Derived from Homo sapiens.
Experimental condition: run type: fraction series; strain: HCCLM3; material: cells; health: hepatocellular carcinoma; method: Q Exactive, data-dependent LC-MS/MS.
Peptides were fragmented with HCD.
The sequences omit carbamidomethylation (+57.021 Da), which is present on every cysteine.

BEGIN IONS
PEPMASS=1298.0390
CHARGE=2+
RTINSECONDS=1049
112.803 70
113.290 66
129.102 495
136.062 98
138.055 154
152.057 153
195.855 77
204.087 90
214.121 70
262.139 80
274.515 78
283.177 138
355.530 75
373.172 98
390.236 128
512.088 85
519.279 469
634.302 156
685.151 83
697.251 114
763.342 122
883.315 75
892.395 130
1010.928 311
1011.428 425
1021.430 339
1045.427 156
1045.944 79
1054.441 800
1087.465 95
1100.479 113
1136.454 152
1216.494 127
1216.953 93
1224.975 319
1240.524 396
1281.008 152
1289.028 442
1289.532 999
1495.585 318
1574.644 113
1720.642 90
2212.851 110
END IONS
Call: N(+0.98)GSLDSPGKQDTEEDEEEDEKDK
Match confidence: firm, 99%
Modified residues: deamidation on N1
Molecular formula: C102H159N27O52
Calculated monoisotopic mass: 2594.0627 Da
Mass error: +0.3 ppm
Share of listed intensity explained: 79%
Backbone bonds with an ion: 14 of 22
Protein: Nuclear migration protein nudC (NUDC, Q9Y266)
Protein positions: 134-156
Species: Homo sapiens
Observed mass: 2594.063 Da
Peak assignments:
y(1)-H2O 129.102
y(2) 262.139
int. PGK 283.177
b(4) 373.172
y(3) 390.236
y(4) 519.279
y(5) 634.302
y(6) 763.342
y(7) 892.395
y(17)++ 1010.928
y(17)++ isotope 1011.428
y(8) 1021.430
y(18)-H2O++ 1045.427
y(18)-NH3++ 1045.944
y(18)++ 1054.441
b(11) 1100.479
y(9) 1136.454
b(22)++ 1224.975
y(22)++ 1240.524
precursor-H2O++ 1289.028
precursor-NH3++ 1289.532
y(12) 1495.585
b(15) 1574.644
y(14)-H2O 1720.642